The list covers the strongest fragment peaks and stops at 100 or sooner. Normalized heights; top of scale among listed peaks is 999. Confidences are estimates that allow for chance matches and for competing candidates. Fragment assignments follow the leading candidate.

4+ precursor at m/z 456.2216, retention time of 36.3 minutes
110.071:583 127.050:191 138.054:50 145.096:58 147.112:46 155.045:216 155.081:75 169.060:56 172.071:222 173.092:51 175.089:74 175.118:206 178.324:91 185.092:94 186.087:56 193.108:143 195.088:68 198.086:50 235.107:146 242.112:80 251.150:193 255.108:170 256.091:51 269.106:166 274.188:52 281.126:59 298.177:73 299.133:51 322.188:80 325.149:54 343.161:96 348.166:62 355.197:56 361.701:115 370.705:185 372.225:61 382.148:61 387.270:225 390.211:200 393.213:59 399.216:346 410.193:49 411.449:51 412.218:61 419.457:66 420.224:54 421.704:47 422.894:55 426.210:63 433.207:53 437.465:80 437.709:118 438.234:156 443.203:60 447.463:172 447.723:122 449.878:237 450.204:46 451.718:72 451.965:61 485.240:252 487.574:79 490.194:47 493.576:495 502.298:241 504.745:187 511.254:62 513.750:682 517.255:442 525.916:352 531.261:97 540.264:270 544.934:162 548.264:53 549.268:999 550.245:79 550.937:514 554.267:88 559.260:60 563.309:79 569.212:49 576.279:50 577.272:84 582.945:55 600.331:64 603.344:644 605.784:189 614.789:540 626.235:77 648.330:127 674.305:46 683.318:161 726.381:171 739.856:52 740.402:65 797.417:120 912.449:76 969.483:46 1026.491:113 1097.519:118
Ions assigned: 549.268 (y11++), 513.750 (y10++), 603.344 (y5+), 110.071 (immonium H), 614.789 (y12++), 550.937 (y16+++), 493.576 (y14+++), 517.255 (y15+++), 399.216 (y7++), 540.264 (y11-H2O++), 485.240 (y9++), 502.298 (y4+), 387.270 (y3+), 172.071 (b2+), 155.045 (b2-NH3+), 175.118 (y1+), 390.211 (y7-H2O++), 251.150 (int. LH), 605.784 (y12-H2O++), 504.745 (y10-H2O++), 370.705 (y6++), 255.108 (b3-H2O+), 269.106 (int. HM), 683.318 (y13++), 447.723 (y8-H2O++), 797.417 (y7+), 361.701 (y6-H2O++), 1026.491 (y10+), 577.272 (b6-NH3+), 322.188 (int. ALH), 912.449 (y8+), 155.081 (int. TA-H2O), 451.718 (precursor-H2O++++), 195.088 (int. GH), 740.402 (y6+), 451.965 (precursor-NH3++++), 145.096 (int. TA-CO), 186.087 (int. AGG), 274.188 (y2+), 739.856 (y14++), 256.091 (b3-NH3+), 173.092 (int. TA), 410.193 (y12+++)
Candidate peptides: {"GNTALHMAGGN[Deamidated]GHTDIVR": "99%"}
PTMs: deamidation on N11 | Elemental formula: C74H120N26O26S | Calculated monoisotopic mass: 1820.8588 Da | Mass error: -0.8 ppm | Matched intensity: 66% | Cleavages seen: 16 of 17 | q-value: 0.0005 | Neutral mass: 1820.857 Da

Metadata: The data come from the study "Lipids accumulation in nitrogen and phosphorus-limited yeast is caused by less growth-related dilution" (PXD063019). The study covers Yarrowia lipolytica and Rhodotorula toruloides. Sample details: strain: IFO0880; material: cells; method: label-free data-dependent acquisition, Orbitrap Fusion Lumos. enzyme=trypsin. Tandem mass spectra were obtained by HCD.